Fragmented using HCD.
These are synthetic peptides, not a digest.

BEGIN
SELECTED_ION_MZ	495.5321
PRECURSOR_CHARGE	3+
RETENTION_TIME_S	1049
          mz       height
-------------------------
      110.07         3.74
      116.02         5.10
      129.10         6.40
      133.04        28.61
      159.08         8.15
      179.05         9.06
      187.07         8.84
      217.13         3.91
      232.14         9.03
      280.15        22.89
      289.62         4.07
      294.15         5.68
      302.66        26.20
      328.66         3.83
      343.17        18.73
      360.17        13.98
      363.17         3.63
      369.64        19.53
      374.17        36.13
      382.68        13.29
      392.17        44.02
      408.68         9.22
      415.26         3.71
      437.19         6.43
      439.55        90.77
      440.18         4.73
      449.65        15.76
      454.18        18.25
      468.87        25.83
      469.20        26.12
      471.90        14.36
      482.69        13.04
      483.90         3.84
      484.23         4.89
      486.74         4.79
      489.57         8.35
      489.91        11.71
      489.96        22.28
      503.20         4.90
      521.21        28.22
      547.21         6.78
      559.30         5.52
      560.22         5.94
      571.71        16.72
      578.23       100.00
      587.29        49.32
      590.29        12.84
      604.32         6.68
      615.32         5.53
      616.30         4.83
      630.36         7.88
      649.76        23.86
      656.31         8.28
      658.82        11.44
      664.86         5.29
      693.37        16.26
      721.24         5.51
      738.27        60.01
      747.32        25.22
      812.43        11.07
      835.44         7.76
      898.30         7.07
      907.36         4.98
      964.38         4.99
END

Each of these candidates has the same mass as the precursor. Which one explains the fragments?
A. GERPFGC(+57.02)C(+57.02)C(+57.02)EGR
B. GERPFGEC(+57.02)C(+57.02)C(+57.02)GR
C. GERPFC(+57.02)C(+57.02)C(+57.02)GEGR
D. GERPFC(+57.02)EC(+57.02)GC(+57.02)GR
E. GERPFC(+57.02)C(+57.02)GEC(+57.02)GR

E - GERPFC(+57.02)C(+57.02)GEC(+57.02)GR. b and y ions matched in the spectrum: 12 for A, 11 for B, 17 for C, 15 for D and 22 for E.

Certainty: near certain
Peak labels:
ion	m/z
y_2	232.14
y_3	392.17
y_4	521.21
y_5	578.23
y_5(2+)	289.62
y_6	738.27
y_6(2+)	369.64
y_7	898.30
y_7(2+)	449.65
y_9(2+)	571.71
y_10(2+)	649.76
b_2	187.07
b_3	343.17
b_5	587.29
b_5(2+)	294.15
b_6	747.32
b_6(2+)	374.17
b_7	907.36
b_7(2+)	454.18
b_8	964.38
b_8(2+)	482.69
b_9(2+)	547.21
y_4-18	503.20
y_5-18	560.22
y_6-17	721.24
a_2	159.08
a_5	559.30
Imm-C(cam)	133.04